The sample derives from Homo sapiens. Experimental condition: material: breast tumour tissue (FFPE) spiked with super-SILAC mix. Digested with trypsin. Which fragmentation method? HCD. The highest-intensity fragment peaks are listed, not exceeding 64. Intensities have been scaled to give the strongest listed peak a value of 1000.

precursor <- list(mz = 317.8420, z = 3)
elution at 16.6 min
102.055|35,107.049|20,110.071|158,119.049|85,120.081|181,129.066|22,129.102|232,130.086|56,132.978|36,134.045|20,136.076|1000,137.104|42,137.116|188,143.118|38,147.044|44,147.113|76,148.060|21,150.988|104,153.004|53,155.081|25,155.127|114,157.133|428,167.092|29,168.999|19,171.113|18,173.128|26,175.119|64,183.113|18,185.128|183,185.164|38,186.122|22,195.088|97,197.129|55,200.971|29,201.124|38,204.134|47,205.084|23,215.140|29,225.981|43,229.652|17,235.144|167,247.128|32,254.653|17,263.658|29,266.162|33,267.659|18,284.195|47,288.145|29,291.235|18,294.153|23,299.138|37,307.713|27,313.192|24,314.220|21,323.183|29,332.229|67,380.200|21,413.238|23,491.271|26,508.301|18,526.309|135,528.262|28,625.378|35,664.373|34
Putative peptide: YYVGHKGK
Match confidence: 99%
Elemental formula: C45H66N12O11; Observed mass: 950.504 Da; Residues the ladder does not order: none
Marked peaks:
147.113,y1
204.134,y2
332.229,y3
235.144,y4^2
526.309,y5
263.658,y5^2
625.378,y6
313.192,y6^2
129.102,y1-H2O
130.086,y1-NH3
186.122,y2-H2O
314.220,y3-H2O
299.138,a2
323.183,int. GHK
110.071,imm(H)
136.076,imm(Y)